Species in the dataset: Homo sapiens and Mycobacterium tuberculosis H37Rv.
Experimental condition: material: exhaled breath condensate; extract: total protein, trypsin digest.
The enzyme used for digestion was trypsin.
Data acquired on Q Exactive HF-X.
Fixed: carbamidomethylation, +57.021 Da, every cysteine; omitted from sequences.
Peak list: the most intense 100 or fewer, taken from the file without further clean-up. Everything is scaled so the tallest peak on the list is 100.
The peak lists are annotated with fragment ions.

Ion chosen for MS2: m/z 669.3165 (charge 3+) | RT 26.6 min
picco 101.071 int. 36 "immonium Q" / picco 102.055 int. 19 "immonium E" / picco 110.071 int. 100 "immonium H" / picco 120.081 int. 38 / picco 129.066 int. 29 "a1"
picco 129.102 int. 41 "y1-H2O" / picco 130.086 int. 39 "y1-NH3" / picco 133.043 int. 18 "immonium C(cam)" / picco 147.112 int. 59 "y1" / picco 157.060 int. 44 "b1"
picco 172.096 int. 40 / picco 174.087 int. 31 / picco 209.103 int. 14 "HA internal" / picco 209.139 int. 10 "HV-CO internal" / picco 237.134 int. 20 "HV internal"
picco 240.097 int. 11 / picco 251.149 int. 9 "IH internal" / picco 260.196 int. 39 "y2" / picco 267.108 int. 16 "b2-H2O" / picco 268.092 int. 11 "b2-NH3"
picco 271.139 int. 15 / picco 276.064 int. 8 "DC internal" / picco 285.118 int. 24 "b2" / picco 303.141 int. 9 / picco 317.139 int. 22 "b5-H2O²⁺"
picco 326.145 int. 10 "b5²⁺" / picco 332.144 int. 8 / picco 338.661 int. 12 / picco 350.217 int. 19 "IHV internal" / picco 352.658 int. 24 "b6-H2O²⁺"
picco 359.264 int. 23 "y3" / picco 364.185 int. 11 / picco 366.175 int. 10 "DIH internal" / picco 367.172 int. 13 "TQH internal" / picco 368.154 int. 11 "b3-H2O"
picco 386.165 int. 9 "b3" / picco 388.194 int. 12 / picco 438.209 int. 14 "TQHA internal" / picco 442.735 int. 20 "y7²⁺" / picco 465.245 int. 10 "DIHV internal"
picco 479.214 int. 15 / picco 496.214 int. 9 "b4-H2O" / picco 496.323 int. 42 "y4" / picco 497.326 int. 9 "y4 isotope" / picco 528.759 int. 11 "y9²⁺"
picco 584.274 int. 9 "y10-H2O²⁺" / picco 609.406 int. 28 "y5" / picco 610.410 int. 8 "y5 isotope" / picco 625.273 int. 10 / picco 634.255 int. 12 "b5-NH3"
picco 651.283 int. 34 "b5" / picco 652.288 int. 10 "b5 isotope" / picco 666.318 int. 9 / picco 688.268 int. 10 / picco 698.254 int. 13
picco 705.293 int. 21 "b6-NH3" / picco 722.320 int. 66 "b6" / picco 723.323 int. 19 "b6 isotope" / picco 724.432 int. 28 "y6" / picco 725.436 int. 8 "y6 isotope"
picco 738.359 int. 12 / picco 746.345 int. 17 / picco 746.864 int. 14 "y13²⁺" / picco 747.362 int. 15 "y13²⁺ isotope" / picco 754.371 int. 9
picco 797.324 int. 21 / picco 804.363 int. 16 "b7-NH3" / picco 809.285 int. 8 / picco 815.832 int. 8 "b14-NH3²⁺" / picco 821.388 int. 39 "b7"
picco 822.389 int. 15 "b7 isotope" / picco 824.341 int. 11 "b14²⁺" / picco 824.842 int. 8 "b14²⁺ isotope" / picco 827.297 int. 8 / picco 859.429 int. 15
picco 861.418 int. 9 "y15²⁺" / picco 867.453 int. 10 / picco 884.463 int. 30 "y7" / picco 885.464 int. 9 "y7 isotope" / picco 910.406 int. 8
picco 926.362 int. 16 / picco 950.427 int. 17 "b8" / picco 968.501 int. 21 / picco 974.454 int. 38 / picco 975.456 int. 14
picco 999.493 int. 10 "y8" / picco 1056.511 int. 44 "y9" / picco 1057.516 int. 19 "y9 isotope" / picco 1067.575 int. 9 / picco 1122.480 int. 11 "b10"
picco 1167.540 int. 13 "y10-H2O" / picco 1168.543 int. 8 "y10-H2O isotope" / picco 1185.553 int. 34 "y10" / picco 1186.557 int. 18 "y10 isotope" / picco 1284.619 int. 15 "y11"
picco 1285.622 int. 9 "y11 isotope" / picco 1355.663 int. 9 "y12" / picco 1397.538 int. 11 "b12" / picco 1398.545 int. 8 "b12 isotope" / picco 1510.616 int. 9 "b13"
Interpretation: (fo)-QQTQHAVEGDCDIHVLK
Confidence: 85%
Alternatives: none close
Molecular formula: C83H132N26O30S
Theoretical neutral mass: 2004.9323 Da
Precursor mass error: -2.3 ppm
Bonds covered: 16 of 16
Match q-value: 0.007
Source protein: Alpha-2-HS-glycoprotein (AHSG, P12763)
Measured neutral mass: 2004.928 Da
Order taken from the database: none